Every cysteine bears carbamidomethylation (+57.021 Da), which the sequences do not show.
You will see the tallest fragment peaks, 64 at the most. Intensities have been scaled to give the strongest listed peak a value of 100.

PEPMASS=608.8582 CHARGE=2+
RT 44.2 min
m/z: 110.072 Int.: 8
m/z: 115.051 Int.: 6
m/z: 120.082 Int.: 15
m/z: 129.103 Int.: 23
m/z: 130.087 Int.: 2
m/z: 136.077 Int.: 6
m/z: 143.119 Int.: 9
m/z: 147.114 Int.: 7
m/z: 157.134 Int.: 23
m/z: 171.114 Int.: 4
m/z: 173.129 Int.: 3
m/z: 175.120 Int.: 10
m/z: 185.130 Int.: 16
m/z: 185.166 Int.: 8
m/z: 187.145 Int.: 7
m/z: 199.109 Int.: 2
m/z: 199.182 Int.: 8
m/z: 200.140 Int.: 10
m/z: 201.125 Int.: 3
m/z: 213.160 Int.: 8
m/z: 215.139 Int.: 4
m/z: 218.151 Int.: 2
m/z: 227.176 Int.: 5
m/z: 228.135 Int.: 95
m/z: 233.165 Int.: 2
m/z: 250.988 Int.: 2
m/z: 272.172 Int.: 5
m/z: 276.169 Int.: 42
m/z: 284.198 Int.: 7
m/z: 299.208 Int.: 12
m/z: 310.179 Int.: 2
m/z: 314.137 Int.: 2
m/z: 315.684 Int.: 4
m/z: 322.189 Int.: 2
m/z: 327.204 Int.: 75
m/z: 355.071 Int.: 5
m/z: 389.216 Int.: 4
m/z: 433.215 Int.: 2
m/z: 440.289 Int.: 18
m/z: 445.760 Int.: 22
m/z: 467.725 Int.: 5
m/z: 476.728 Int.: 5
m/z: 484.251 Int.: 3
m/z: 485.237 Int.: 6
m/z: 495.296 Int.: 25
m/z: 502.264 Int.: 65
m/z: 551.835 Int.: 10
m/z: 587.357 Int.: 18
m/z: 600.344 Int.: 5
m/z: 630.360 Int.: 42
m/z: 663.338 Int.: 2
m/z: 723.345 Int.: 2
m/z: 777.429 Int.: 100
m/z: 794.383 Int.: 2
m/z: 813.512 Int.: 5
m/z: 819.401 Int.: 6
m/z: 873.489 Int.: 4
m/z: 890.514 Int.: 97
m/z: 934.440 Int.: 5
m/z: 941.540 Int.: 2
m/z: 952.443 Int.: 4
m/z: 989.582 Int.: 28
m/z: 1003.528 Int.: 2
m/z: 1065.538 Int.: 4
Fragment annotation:
175.12  y1 +R
276.17  y2 +T
502.26  y4 +PE
630.36  y5 +K
315.68  y5++
777.43  y6 +F
389.22  y6++
890.51  y7 +L
445.76  y7++
989.58  y8 +V
495.30  y8++
551.84  y9++ +L
115.05  b1 +(+43.01)-A
228.14  b2 +L
327.20  b3 +V
440.29  b4 +L
587.36  b5 +F
484.25  y4-H2O
485.24  y4-NH3
873.49  y7-NH3
200.14  a2
299.21  a3
600.34  prec-NH3++
185.17  LV-CO internal
213.16  LV internal
120.08  immonium F
Interpretation: (+43.01)-ALVLFKPETR (near certain)
Calculated monoisotopic mass: 1215.6976 Da | Intensity explained: 78% | Bonds covered: 8 of 9

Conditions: Material from Homo sapiens was analysed. Enzyme: trypsin. Fragment ions were generated by HCD.